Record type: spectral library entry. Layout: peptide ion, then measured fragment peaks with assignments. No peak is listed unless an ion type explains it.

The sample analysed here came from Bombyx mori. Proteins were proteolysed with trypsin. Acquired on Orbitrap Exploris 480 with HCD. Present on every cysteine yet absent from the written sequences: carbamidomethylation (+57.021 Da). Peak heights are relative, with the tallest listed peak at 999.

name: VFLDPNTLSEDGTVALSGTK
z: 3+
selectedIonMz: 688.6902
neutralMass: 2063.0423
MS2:
185.129(151) (internal AL)
189.088(157) (internal SE-CO)
201.124(160) (internal LS)
212.104(350) (internal PN)
217.082(186) (internal SE)
219.150(999) (a2)
233.165(96) (internal FL-CO)
247.145(753) (b2)
261.159(94) (internal FL)
295.141(302) (internal PNT-H2O)
305.186(219) (y3)
313.152(477) (internal PNT)
332.111(118) (internal SED)
376.187(190) (internal FLD)
392.215(570) (y4)
426.239(227) (internal PNTL)
475.257(217) (b4)
505.301(378) (y5)
576.337(814) (y6)
675.409(449) (y7)
686.354(182) (b6)
769.394(191) (b7-H2O)
776.462(147) (y8)
786.398(122) (y16-H2O++)
787.401(362) (b7)
815.469(121) (y9-H2O)
833.475(424) (y9)
930.501(138) (y10-H2O)
948.504(501) (y10)
1077.549(200) (y11)
1146.567(311) (y12-H2O)
1164.579(549) (y12)
$$$$
Estimated confidence: very strong